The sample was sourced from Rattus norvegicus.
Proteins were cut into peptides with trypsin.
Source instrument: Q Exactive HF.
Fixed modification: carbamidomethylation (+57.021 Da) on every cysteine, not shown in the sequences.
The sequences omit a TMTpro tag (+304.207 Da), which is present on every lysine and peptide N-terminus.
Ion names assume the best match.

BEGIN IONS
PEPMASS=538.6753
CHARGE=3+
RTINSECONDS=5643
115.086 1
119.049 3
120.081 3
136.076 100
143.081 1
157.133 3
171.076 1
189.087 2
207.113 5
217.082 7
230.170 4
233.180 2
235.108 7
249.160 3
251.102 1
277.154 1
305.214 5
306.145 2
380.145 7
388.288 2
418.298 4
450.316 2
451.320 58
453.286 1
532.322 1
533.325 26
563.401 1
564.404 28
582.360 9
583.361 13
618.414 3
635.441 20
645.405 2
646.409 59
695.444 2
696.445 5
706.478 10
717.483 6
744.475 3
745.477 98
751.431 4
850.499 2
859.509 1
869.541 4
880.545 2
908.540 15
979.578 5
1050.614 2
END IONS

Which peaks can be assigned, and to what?
y1 +K	451.320
y2 +L	564.404
y3 +A	635.441
y4 +A	706.478
y5 +Y	869.541
b1 +L	418.298
b2 +D	533.325
b3 +L	646.409
b4 +V	745.477
b5 +Y	908.540
b6 +A	979.578
b7 +A	1050.614
a3	618.414
a4	717.483
a5	880.545
internal-AA-CO	115.086
internal-AA	143.081
internal-YA-CO	207.113
internal-YA	235.108
internal-YAA	306.145
imm Y	136.076
cleaved tag	305.214

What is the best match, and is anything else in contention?
LDLVYAALK - confident